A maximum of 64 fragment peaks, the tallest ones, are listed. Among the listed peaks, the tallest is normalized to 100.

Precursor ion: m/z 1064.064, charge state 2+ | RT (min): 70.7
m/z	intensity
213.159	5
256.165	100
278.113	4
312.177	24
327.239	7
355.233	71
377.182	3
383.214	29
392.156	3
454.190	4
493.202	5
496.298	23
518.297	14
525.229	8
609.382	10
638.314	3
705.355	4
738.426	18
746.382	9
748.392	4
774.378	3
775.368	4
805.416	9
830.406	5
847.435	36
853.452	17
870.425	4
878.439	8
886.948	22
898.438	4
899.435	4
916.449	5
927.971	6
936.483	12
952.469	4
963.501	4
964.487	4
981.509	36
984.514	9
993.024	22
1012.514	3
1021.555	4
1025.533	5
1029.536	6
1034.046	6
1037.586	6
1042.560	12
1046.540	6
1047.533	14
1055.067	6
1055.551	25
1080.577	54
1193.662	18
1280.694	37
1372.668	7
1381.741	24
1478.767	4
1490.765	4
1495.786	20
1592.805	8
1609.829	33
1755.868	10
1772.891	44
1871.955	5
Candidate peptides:
1. [Carbamyl]-VLVYNNTSIVQDEILAHR - very strong
Formula: C93H151N27O30; Theoretical neutral mass: 2126.1120 Da; From protein: DNA-directed RNA polymerases I and III subunit RPAC1 (POLR1C, O15160); Species: Homo sapiens; Measured neutral mass: 2126.113 Da; Stretches of unproven order: H17-R18
Peaks accounted for: 312.18 [y2], 383.21 [y3], 496.30 [y4], 609.38 [y5], 738.43 [y6], 853.45 [y7], 981.51 [y8], 1080.58 [y9], 1193.66 [y10], 1280.69 [y11], 1381.74 [y12], 1495.79 [y13], 748.39 [y13 2+], 1609.83 [y14], 805.42 [y14 2+], 1772.89 [y15], 886.95 [y15 2+], 1871.96 [y16], 936.48 [y16 2+], 993.02 [y17 2+], 256.17 [b2], 355.23 [b3], 518.30 [b4], 746.38 [b6], 847.44 [b7], 963.50 [y8-H2O], 964.49 [y8-NH3], 1478.77 [y13-NH3], 1592.81 [y14-NH3], 1755.87 [y15-NH3], 878.44 [y15-NH3 2+], 927.97 [y16-NH3 2+], 984.51 [y17-NH3 2+], 830.41 [b7-NH3], 916.45 [b8-H2O], 1029.54 [b9-H2O], 1372.67 [b12-NH3], 327.24 [a3], 1055.55 [p-NH3 2+], 213.16 [int LV], 278.11 [int YN], 377.18 [int VYN], 392.16 [int YNN], 493.20 [int YNNT]

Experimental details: The sample was prepared from Homo sapiens. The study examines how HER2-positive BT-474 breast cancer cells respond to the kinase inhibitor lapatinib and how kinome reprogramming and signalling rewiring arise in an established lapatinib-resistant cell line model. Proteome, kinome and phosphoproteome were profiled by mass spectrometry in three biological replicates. Sample conditions: strain: BT-474; material: cultured breast cancer cells; extract: full proteome, hydrophilic strong anion exchange fractionation; fraction: 11. Protein digestion was performed with trypsin. Fragmentation: HCD.